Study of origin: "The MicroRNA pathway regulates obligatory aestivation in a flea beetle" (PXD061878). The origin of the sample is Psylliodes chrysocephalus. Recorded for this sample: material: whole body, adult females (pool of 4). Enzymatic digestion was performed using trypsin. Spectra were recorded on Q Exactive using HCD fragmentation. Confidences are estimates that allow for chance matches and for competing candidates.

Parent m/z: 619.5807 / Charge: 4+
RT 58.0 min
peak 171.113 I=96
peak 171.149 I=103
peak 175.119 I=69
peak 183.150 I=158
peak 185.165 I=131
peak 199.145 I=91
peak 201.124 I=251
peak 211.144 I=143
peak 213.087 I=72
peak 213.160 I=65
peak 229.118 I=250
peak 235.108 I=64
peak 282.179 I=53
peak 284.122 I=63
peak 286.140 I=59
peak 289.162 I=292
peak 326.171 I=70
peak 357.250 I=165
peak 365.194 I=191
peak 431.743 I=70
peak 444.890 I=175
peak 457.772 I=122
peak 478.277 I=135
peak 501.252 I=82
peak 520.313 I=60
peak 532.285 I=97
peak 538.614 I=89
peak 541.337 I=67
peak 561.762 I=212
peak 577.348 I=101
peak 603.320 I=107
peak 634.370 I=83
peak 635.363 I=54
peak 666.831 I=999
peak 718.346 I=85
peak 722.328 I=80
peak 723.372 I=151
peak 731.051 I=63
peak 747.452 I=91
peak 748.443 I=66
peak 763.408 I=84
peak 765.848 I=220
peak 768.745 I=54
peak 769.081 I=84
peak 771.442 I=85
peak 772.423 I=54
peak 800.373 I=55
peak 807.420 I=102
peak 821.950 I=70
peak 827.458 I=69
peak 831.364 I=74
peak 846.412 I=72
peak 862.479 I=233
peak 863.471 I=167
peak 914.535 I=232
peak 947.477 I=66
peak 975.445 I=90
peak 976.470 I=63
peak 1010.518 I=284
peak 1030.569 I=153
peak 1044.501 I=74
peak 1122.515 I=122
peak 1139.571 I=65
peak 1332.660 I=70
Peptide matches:
#1 LNHIVGLDPALPLFEQADKDNR: 99%
Mods: none
Molecular formula: C110H175N31O34
Monoisotopic mass: 2474.2918 Da
Intensity explained: 64%
Backbone bonds with an ion: 15 of 21
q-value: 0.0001
Source protein: Lipase domain-containing protein (PSYICH_LOCUS8696, A0A9P0GFC2)
Protein's organism: Psylliodes chrysocephalus
Matched peaks:
171.113 GL internal
175.119 y1
183.150 LP-28 internal
185.165 IV-28 internal
201.124 LD-28 internal
211.144 LP internal
213.087 DP internal
213.160 IV internal
229.118 LD internal
282.179 PAL internal
284.122 DPA internal
286.140 GLD internal
289.162 y2
326.171 LDP internal
365.194 b3
431.743 b8^2
444.890 y11^3
478.277 b4
532.285 y4
538.614 y14^3
561.762 y9^2
577.348 b5
634.370 b6
666.831 y11^2
718.346 y6
723.372 y12^2
747.452 b7
807.420 y14^2
846.412 y7
862.479 b8
975.445 y8
1030.569 b10
1122.515 y9
1332.660 y11